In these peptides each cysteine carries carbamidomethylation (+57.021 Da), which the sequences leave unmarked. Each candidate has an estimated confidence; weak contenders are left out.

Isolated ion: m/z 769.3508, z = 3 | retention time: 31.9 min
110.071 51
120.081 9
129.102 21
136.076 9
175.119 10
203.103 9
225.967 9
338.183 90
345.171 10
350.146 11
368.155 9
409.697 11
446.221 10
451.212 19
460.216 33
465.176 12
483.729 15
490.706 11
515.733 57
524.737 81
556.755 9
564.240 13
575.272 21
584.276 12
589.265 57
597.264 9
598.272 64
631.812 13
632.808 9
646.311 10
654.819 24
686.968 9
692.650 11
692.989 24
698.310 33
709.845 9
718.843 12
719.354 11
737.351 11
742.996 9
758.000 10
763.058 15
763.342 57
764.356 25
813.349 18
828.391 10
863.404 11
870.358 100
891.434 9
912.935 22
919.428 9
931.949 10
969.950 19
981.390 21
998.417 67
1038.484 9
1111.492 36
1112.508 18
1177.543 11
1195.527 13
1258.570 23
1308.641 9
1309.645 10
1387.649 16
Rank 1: ETHDVSLHEFIQGDTSGDYR
Estimated confidence: 0.99
Modifications: none | Elemental formula: C98H144N28O37 | Calculated monoisotopic mass: 2305.0247 Da | Bonds covered: 12 of 19 | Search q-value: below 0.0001 | Residues the ladder does not order: E1-T2, D4-H8, S16-D18
Fragment matches: {"imm(H)": 110.07, "imm(F)": 120.08, "imm(Y)": 136.08, "y1": 175.12, "a2": 203.10, "y2": 338.18, "b3-H2O": 350.15, "b3": 368.16, "b8-H2O²⁺": 451.21, "b8²⁺": 460.22, "b4-H2O": 465.18, "y9-H2O²⁺": 490.71, "b9-H2O²⁺": 515.73, "b9²⁺": 524.74, "b5-H2O": 564.24, "b10-H2O²⁺": 589.27, "y5": 597.26, "b10²⁺": 598.27, "b11²⁺": 654.82, "y18³⁺": 692.65, "y18³⁺ isotope": 692.99, "y6": 698.31, "b12-H2O²⁺": 709.85, "b12²⁺": 718.84, "parent-H2O³⁺": 763.34, "b7-H2O": 764.36, "y7": 813.35, "y8": 870.36, "a8": 891.43, "b8": 919.43, "y17²⁺": 969.95, "y9-NH3": 981.39, "y9": 998.42, "y18²⁺": 1038.48, "y10": 1111.49, "b10-H2O": 1177.54, "b10": 1195.53, "y11": 1258.57, "b11": 1308.64, "b11 isotope": 1309.65}

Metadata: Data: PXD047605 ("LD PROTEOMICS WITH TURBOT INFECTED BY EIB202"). Sample organism: Scophthalmus maximus. The sample: material: liver lipid droplets; time: 48 hours post-injection; treatment: PBS injection (control). Cleavage enzyme: trypsin. Acquisition: HCD on Q Exactive HF.